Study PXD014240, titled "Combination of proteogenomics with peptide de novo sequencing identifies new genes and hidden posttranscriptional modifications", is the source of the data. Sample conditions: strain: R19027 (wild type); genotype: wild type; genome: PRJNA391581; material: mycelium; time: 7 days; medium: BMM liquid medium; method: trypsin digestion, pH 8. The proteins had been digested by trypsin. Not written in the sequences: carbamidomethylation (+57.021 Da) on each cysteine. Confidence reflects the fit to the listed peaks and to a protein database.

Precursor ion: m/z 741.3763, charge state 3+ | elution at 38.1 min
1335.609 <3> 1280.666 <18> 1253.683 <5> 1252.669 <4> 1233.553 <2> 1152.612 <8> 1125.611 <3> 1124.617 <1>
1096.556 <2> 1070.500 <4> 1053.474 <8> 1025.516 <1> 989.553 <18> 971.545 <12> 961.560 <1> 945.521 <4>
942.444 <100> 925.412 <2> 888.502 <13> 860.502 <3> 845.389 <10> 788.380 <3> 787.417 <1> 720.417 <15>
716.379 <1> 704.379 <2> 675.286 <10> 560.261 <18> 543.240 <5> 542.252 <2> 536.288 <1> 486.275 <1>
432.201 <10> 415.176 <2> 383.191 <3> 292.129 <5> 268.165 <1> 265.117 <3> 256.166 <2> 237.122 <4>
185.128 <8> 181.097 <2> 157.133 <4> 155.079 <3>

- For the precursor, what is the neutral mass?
  The expression (m/z − 1.00728) × 3 evaluates to 2221.107 Da.

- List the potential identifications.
  LAAPRPNPATYQPGIDQPCR (confidence 99%)

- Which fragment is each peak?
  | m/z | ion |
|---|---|
| 432.201 | y3 |
| 560.261 | y4 |
| 675.286 | y5 |
| 788.380 | y6 |
| 845.389 | y7 |
| 942.444 | y8 |
| 1070.500 | y9 |
| 1233.553 | y10 |
| 185.128 | b2 |
| 256.166 | b3 |
| 720.417 | b7 |
| 888.502 | b9 |
| 989.553 | b10 |
| 1152.612 | b11 |
| 1280.666 | b12 |
| 415.176 | y3-NH3 |
| 542.252 | y4-H2O |
| 543.240 | y4-NH3 |
| 925.412 | y8-NH3 |
| 1053.474 | y9-NH3 |
| 971.545 | b10-H2O |
| 486.275 | b10-H2O++ |
| 157.133 | a2 |
| 860.502 | a9 |
| 961.560 | a10 |
| 1124.617 | a11 |
| 1252.669 | a12 |
| 237.122 | TY-CO internal |
| 265.117 | TY internal |
| 268.165 | PGI internal |
| 292.129 | YQ internal |
| 383.191 | PGID internal |
| 1253.683 | a12 M+1 |

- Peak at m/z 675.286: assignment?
  The ion observed at m/z 675.286 is y5. It represents the last 5 residues (DQPCR), charge 1+.

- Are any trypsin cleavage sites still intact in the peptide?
  None present.

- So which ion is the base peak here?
  Ion: y8. m/z: 942.444. Corresponds to the last 8 residues (PGIDQPCR), charge 1+.